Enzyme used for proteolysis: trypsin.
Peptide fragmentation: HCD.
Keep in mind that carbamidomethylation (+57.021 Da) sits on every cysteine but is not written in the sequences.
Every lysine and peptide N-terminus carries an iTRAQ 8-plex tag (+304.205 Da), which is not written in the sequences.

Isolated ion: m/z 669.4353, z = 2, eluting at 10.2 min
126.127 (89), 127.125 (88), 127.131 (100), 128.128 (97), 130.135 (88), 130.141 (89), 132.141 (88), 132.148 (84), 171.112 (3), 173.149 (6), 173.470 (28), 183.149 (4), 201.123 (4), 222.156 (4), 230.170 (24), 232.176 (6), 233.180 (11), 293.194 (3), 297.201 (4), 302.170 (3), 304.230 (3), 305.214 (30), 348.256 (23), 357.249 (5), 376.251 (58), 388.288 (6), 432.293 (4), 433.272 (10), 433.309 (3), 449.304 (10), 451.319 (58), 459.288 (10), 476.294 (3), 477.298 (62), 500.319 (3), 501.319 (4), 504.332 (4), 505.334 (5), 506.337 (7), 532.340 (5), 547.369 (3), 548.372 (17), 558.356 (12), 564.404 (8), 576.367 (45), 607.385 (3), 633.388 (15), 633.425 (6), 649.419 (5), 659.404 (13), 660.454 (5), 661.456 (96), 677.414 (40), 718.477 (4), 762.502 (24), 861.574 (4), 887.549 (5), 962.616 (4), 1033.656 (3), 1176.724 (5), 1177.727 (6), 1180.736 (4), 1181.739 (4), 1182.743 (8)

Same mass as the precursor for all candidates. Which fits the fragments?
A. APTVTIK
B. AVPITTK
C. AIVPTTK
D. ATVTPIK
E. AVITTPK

The peptide is ATVTPIK (D). b and y ions matched: 6 for A, 5 for B, 4 for C, 11 for D and 7 for E.

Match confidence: 99%
Fragment assignments: internal-TVT = 302.170, whole tag = 305.214, a1 = 348.256, b1 = 376.251, y1-H2O = 433.309, a2 = 449.304, y1 = 451.319, b2-H2O = 459.288, b2 = 477.298, a3 = 548.372, b3-H2O = 558.356, y2 = 564.404, b3 = 576.367, a4 = 649.419, b4-H2O = 659.404, y3 = 661.456, b4 = 677.414, y4 = 762.502, y5 = 861.574, b6 = 887.549, y6 = 962.616